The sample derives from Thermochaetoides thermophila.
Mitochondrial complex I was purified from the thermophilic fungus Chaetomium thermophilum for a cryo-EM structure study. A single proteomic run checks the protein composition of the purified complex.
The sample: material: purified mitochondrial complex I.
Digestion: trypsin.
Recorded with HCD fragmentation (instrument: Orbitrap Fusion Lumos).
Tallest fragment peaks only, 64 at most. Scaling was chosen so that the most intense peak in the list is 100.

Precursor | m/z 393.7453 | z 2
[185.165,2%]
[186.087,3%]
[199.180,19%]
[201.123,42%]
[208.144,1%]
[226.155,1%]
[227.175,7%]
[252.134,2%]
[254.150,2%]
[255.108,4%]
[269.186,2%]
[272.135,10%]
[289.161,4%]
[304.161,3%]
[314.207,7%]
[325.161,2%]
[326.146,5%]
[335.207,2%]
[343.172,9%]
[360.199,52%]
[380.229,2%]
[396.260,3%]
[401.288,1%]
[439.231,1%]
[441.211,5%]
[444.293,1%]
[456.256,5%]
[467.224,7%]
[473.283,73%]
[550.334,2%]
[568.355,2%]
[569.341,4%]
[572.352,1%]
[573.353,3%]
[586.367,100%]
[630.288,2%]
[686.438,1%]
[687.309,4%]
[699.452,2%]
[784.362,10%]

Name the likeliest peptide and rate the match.
SLLIANR
Estimated probability: 0.99

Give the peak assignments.
186.087,internal AN
199.180,internal LL-CO
201.123,b2
227.175,internal LL
272.135,y2-NH3
289.161,y2
314.207,b3
343.172,y3-NH3
360.199,y3
456.256,y4-NH3
473.283,y4
569.341,y5-NH3
586.367,y5
699.452,y6
Probably mixed in: GIKPPGYYER, 3+, precursor 393.88. Ions: y2 304.161, b4 396.260, y3 467.224, b6 550.334, y4 630.288, y5 687.309, y6 784.362